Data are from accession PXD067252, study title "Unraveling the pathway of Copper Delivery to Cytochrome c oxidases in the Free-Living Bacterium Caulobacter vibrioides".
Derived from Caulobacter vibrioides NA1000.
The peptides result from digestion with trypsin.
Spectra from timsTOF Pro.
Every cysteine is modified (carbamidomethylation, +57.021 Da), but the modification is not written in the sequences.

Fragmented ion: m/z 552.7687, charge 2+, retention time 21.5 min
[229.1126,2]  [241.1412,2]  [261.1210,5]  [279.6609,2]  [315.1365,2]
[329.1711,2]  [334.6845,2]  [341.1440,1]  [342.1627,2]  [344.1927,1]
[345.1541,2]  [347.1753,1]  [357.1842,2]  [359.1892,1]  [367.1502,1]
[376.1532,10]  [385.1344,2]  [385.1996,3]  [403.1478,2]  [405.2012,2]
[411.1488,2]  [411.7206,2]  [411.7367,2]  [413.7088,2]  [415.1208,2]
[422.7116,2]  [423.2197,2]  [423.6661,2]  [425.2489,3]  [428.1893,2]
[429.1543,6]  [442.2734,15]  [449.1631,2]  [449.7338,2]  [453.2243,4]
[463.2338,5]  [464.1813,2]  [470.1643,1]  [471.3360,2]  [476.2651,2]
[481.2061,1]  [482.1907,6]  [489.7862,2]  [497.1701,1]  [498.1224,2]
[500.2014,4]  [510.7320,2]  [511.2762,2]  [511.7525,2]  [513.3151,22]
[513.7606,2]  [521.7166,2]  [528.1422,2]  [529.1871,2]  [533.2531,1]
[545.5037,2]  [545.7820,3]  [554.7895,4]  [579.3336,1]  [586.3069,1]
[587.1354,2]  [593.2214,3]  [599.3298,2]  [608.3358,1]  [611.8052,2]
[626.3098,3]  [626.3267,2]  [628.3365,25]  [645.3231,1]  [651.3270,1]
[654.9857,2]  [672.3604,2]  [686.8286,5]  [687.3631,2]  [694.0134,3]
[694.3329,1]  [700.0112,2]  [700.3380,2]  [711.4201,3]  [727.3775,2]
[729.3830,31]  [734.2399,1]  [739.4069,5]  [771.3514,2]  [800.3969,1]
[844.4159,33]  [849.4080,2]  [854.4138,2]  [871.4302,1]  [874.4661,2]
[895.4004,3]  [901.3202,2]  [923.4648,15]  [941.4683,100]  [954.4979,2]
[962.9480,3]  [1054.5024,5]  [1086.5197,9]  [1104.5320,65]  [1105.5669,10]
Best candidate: YPDTDAPAVR (confident)
PTMs: none; Chemical formula: C48H73N13O17; Bond coverage: 6 of 9; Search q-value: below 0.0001; Species: Caulobacter vibrioides; Order not fixed by the main ion series: P7-R10
Identified fragments: y4 at 442.2734, y5 at 513.3151, y6 at 628.3365, y7 at 729.3830, y8 at 844.4159, y8 2+ at 422.7116, y9 at 941.4683, b2 at 261.1210, b3 at 376.1532, y4-NH3 at 425.2489, y8-H2O 2+ at 413.7088, y9-H2O at 923.4648, precursor at 1104.5320, int DTDA at 403.1478, int PDTDA at 500.2014